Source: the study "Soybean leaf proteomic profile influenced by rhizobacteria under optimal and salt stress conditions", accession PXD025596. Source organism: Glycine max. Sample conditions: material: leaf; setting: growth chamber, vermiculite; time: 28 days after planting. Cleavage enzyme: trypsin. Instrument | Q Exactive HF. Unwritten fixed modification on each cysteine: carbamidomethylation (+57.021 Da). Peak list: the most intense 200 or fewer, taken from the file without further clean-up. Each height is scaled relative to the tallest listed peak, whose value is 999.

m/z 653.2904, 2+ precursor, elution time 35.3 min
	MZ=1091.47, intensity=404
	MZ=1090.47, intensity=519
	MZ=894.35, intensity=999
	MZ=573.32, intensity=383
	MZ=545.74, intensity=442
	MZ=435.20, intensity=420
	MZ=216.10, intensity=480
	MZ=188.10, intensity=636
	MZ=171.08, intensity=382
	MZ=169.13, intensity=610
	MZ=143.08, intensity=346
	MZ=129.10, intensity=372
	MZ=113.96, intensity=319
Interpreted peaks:
129.10: y1-H2O
188.10: a2
216.10: b2
435.20: y3
545.74: y9^2
894.35: y7
1090.47: y9
1091.47: y9 iso1
Possible peptides:
- NTPVNEDTCQK (confidence 90%)
Molecular formula: C51H84N16O22S
Monoisotopic mass: 1304.5667 Da
Backbone bonds with an ion: 3 of 10
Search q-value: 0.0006
From protein: Dolichyl-diphosphooligosaccharide--protein glycosyltransferase subunit 2 (LOC100814831, I1L8E9)
Taxon: Glycine max
Order not shown by the fragments: N1-T2, P3-V4, N5-T8, C9-K11